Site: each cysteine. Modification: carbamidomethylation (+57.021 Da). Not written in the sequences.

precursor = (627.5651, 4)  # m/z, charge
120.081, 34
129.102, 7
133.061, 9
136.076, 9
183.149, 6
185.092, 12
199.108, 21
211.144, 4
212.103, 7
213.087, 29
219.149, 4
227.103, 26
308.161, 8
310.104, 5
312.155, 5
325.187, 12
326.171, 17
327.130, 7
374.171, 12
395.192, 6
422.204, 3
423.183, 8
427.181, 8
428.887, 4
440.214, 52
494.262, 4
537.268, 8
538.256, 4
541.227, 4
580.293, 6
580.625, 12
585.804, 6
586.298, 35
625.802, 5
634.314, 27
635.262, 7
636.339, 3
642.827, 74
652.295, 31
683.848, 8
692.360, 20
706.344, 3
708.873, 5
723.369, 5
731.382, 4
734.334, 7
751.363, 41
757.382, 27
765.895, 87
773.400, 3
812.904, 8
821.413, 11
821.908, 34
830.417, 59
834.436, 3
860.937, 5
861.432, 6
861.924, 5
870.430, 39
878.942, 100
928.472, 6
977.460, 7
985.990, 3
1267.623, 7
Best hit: DPLNPDVPEFVPLARRHEEYN [98%]
Calculated monoisotopic mass: 2506.2241 Da | Precursor error: +2.9 ppm | Intensity explained: 89% | Backbone bonds with an ion: 11 of 20 | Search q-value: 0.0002 | Protein: La-related protein 1-like (LOC113508673, A0A7E5X2W4) | Order not shown by the fragments: D1-P2, P12-Y20
Explained peaks: 120.08 F immonium; 133.06 y1; 136.08 Y immonium; 183.15 int PL-CO; 185.09 a2; 199.11 int PE-CO; 211.14 int PL; 212.10 int NP; 213.09 b2; 227.10 int PE; 308.16 b3-H2O; 312.16 int PDV; 325.19 int PLN; 326.17 b3; 327.13 int NPD; 374.17 int PEF; 422.20 b4-H2O; 423.18 b4-NH3; 428.89 y10^3+; 440.21 b4; 537.27 b5; 586.30 y14^3+; 634.31 y10-NH3^2+; 635.26 b6-NH3; 636.34 int PLNPDV; 642.83 y10^2+; 652.30 b6; 683.85 y11-NH3^2+; 692.36 y11^2+; 723.37 a7; 734.33 b7-NH3; 751.36 b7; 757.38 y12-NH3^2+; 765.90 y12^2+; 821.41 y13-H2O^2+; 821.91 y13-NH3^2+; 830.42 y13^2+; 870.43 y14-NH3^2+; 878.94 y14^2+; 928.47 y15^2+; 977.46 b9; 985.99 y16^2+; 1267.62 y10-NH3

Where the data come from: Species: Trichoplusia ni. The sample: strain: High Five cells; material: purified recombinant human UBR4/KCMF1/CALM1 complex with copurified insect proteins; extract: HisTrap affinity and size-exclusion purification. Digestion enzyme: Asp-N. Instrument = Orbitrap Exploris 480; fragmentation = HCD.